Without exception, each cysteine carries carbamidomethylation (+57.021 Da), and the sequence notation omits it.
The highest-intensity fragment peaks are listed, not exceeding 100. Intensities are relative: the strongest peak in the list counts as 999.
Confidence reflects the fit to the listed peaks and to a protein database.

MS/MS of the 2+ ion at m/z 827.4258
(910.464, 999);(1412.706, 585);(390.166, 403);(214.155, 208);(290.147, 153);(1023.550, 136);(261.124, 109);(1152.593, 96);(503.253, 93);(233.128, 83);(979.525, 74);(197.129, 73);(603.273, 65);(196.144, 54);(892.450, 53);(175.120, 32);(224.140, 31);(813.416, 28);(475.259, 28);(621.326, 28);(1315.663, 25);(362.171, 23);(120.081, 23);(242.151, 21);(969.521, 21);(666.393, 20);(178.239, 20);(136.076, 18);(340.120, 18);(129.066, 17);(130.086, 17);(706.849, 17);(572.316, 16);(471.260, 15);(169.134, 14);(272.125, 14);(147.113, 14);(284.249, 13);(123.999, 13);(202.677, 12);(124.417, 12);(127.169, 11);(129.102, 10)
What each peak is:
  910.464 y8
  1412.706 y12
  390.166 int(PYE)
  214.155 a2
  290.147 y2
  1023.550 y9
  261.124 int(PY)
  1152.593 y10
  503.253 int(IPYE)
  233.128 int(PY-CO)
  603.273 y5
  892.450 y8-H2O
  175.120 y1
  224.140 b2-H2O
  813.416 y7
  621.326 int(PPLPTN[Deamidated])
  1315.663 y11
  242.151 b2
  136.076 imm. Y
  706.849 y12²⁺
What it could be:
1. QIPYELPPLPTN[Deamidated]DR 98%
Modifications: deamidation on N12
Chemical formula: C75H116N18O24
Share of listed intensity explained: 86%
Bond coverage: 9 of 13
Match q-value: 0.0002
Observed mass: 1652.837 Da
Order not fixed by the main ion series: Q1-I2, P8-L9, P10-N12

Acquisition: Organisms in this study: Spodoptera frugiperda and Trichoplusia ni. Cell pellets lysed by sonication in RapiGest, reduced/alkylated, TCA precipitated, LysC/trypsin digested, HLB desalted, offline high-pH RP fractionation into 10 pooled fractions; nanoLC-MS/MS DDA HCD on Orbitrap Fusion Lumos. Experimental condition: strain: High Five; material: cells; extract: tryptic peptides, high pH reversed-phase prefractionated; method: MaxQuant Andromeda peak list, HCD FTMS. The peptides result from digestion with trypsin. Peaks come from MaxQuant's processed lists, in which most multiply charged fragments are given as 1+.